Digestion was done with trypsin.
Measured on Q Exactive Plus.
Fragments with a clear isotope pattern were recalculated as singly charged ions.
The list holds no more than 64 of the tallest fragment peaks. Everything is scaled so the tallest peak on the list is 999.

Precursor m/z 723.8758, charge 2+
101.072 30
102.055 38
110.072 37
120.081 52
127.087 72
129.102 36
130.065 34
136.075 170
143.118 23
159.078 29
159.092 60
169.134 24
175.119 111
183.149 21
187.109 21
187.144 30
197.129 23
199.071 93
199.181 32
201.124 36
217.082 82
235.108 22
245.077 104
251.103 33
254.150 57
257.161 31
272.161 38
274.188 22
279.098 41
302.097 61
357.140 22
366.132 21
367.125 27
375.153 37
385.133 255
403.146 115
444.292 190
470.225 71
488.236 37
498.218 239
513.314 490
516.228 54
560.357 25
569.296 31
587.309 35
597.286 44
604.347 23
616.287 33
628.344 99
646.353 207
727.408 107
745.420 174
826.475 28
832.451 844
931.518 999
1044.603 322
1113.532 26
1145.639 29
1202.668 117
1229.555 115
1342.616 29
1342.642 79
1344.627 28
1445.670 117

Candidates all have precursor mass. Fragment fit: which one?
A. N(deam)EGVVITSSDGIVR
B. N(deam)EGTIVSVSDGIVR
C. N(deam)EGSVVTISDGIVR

Answer: B

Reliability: 0.99
Peak identities: 102.055 [immonium E] | 159.078 [internal GT] | 175.119 [y(1)] | 187.109 [internal VS] | 217.082 [a(2)] | 245.077 [b(2)] | 254.150 [internal GTI-H2O] | 257.161 [y(2)-NH3] | 272.161 [internal GTI] | 274.188 [y(2)] | 302.097 [b(3)] | 375.153 [a(4)] | 385.133 [b(4)-H2O] | 403.146 [b(4)] | 444.292 [y(4)] | 488.236 [a(5)] | 498.218 [b(5)-H2O] | 516.228 [b(5)] | 597.286 [b(6)-H2O] | 628.344 [y(6)-H2O] | 646.353 [y(6)] | 727.408 [y(7)-H2O] | 745.420 [y(7)] | 832.451 [y(8)] | 931.518 [y(9)] | 1044.603 [y(10)] | 1202.668 [y(12)]